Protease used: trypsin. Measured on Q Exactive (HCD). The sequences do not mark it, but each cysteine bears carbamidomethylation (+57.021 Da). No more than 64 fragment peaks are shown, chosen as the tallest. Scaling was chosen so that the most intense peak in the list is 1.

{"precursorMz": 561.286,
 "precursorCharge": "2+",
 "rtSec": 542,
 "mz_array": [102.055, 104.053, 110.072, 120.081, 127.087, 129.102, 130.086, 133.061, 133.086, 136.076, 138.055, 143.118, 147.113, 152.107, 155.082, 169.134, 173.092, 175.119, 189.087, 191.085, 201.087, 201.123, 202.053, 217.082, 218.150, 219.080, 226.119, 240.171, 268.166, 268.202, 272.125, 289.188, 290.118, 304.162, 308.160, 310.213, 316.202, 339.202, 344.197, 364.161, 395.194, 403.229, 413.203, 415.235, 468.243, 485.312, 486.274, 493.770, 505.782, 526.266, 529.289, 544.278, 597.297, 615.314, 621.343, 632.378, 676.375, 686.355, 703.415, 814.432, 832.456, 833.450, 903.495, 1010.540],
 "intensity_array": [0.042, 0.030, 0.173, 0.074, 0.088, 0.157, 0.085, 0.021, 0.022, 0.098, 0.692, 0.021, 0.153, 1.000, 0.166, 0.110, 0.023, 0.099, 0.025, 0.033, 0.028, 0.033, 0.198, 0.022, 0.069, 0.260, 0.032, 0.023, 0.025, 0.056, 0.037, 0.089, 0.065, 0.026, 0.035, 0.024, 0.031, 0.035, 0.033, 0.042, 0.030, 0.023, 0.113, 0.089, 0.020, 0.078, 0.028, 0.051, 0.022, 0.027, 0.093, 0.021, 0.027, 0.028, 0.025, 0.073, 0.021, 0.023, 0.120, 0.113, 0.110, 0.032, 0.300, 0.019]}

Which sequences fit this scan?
{"AM[Oxidation]AEAFK[Crotonyl]AAK": "very likely, 90%"}

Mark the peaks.
  147.113 y_1
  218.150 y_2
  289.188 y_3
  485.312 y_4
  632.378 y_5
  703.415 y_6
  832.456 y_7
  903.495 y_8
  219.080 b_2
  290.118 b_3
  129.102 y_1-H2O
  130.086 y_1-NH3
  201.123 y_2-NH3
  155.082 b_2-CH4SO
  226.119 b_3-CH4SO
  191.085 a_2
  529.289 p-CH4SO 2+
  272.125 internal AEA
  339.202 internal K[Crotonyl]AA
  415.235 internal AFK[Crotonyl]
  486.274 internal AFK[Crotonyl]A
  544.278 internal EAFK[Crotonyl]
  102.055 imm E
  104.053 imm M
  120.081 imm F

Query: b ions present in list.
b2 and b3.

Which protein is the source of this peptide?
Small ribosomal subunit protein bS1 (rpsA, P0AG69), residues 546 to 555.

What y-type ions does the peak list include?
y1, y2, y3, y4, y5, y6, y7 and y8.